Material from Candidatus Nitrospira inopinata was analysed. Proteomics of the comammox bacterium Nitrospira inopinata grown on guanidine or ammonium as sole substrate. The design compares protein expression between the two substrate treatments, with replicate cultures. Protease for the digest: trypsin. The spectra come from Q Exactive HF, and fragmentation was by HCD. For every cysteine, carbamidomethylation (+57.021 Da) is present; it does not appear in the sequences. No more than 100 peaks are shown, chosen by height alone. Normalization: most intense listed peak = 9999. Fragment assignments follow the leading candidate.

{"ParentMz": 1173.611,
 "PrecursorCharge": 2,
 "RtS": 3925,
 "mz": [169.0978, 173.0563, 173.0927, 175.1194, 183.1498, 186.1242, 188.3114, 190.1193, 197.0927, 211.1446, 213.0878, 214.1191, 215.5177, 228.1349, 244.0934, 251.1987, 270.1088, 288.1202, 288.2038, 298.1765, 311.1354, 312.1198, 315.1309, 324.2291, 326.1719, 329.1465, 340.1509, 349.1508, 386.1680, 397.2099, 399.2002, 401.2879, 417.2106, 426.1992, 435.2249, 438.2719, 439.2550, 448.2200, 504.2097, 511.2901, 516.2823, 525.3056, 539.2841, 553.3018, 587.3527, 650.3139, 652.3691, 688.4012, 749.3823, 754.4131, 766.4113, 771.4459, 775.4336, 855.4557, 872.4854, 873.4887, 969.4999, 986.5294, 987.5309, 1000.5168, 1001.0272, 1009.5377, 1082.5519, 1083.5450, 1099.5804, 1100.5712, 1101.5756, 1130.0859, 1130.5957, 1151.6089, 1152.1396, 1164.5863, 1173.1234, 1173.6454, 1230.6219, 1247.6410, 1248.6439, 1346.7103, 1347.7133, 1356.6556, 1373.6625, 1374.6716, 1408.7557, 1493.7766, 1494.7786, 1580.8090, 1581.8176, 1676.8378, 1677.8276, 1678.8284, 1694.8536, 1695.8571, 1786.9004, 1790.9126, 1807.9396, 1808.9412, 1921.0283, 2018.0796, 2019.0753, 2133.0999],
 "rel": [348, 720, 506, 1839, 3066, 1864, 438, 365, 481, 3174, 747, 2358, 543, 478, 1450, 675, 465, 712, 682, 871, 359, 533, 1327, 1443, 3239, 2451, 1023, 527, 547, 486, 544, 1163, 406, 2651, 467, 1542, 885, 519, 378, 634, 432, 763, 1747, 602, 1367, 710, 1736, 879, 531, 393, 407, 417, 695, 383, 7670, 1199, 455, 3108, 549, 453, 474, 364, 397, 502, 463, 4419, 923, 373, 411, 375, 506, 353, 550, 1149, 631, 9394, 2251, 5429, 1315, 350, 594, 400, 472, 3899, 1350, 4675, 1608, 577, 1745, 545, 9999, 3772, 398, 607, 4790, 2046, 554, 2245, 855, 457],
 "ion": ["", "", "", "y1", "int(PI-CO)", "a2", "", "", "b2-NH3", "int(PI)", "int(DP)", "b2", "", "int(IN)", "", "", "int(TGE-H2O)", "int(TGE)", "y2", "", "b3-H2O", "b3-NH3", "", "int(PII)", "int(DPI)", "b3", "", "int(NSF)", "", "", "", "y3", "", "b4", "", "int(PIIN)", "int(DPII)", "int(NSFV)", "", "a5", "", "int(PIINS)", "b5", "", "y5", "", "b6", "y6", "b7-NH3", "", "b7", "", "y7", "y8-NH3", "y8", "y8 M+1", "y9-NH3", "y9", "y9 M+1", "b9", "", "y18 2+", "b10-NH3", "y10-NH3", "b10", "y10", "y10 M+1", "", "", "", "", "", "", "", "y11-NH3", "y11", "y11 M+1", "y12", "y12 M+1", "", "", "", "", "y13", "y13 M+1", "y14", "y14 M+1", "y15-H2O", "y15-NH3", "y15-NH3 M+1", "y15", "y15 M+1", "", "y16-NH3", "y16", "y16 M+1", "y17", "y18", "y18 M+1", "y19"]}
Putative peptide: NVDPIINSFVFNNPSTGELLR
Probability correct: 99%
Competing matches: n/a
Mods: none
Molecular formula: C105H164N28O33
Matched intensity: 86%
Bonds covered: 18 of 20
Protein: Haemolysin-type calcium binding-related domain-containing protein (NITINOP_3209, A0A0S4KVM6)
Taxon: Candidatus Nitrospira
Measured neutral mass: 2345.207 Da